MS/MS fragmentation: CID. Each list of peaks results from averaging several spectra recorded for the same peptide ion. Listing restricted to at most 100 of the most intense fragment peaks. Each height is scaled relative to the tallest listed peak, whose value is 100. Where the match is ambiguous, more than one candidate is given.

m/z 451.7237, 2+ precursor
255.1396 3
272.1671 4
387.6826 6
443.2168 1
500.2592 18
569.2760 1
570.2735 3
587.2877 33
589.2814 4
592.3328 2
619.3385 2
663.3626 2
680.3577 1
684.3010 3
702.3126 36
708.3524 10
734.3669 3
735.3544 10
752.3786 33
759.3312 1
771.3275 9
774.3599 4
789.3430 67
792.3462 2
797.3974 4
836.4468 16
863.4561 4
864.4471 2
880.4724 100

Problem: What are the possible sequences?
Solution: ISDSPMPR
Probability: 99%

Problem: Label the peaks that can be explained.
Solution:
y2-NH3: 255.1396
y2: 272.1671
y4: 500.2592
y5-H2O: 569.2760
y5: 587.2877
y6-H2O: 684.3010
y6: 702.3126
y7-H2O: 771.3275
y7: 789.3430

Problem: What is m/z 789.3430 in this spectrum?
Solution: The identity of the m/z 789.3430 peak is y7: the last 7 residues (SDSPMPR), charge 1+.

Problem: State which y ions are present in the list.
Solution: y2, y4, y5, y6 and y7.